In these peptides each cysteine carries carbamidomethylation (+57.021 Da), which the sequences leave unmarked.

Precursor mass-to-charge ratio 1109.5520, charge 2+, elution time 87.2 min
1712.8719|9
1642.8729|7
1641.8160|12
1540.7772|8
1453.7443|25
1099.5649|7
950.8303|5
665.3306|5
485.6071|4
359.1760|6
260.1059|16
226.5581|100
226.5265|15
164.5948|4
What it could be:
1. MQVFATSPSAVYTGIGNAFTR: 0.90
Modified residues: none | Molecular formula: C99H152N26O30S | Calculated monoisotopic mass: 2217.0888 Da | Share of listed intensity explained: 39% | Cleavages seen: 8 of 20 | Measured neutral mass: 2217.089 Da | Residues whose order the peaks leave open: M1-Q2, P8-V11, Y12-I15, G16-R21
Ions assigned: 665.3306 is y6+; 1099.5649 is y10+; 1453.7443 is y14+; 1540.7772 is y15+; 1641.8160 is y16+; 1712.8719 is y17+; 260.1059 is b2+; 359.1760 is b3+

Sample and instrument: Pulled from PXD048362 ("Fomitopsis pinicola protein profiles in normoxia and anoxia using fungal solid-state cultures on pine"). The sample was prepared from Fomitopsis pinicola. Protease used: trypsin. Instrument used: Orbitrap Exploris 480.